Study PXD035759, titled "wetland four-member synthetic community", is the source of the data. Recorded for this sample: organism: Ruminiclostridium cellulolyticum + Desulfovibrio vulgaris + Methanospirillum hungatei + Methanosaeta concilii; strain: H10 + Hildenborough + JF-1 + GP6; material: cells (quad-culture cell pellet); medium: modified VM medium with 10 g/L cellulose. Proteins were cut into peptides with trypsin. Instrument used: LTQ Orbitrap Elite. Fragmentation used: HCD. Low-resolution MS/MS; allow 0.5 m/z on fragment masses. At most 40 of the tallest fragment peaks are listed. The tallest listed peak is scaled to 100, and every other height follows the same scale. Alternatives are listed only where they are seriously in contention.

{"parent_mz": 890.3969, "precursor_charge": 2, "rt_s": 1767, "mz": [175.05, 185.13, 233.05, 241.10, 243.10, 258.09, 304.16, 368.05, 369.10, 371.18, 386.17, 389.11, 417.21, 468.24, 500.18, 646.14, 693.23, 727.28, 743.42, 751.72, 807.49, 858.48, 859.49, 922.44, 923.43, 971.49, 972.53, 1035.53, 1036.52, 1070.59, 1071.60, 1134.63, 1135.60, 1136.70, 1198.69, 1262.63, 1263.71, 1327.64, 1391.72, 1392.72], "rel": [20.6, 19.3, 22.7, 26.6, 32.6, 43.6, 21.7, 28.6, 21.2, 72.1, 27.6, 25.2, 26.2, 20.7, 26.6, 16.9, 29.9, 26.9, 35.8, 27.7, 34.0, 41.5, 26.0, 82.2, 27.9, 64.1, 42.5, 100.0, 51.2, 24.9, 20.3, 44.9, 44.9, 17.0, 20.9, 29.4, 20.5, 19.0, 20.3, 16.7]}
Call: EMQEQVLDNM(ox)ELER
Reliability: 99%
Competing matches: none
Modifications: oxidation on M10
Chemical formula: C71H118N20O29S2
Mass error: -1.3 ppm
Share of listed intensity explained: 62%
Backbone bonds with an ion: 10 of 13
Fragment annotation:
1035.53 → y8
922.44 → y7
371.18 → b3-H2O
1036.52 → y8+i
1134.63 → y9
858.48 → b7
807.49 → y6
243.10 → b2-H2O
693.23 → y5
1262.63 → y10
923.43 → y7+i
727.28 → b6-H2O
500.18 → b4-H2O
417.21 → y3
859.49 → b7+i
389.11 → b3
233.05 → a2
304.16 → y2
175.05 → y1
1263.71 → y10+i
1391.72 → y11
646.14 → b5
1392.72 → y11+i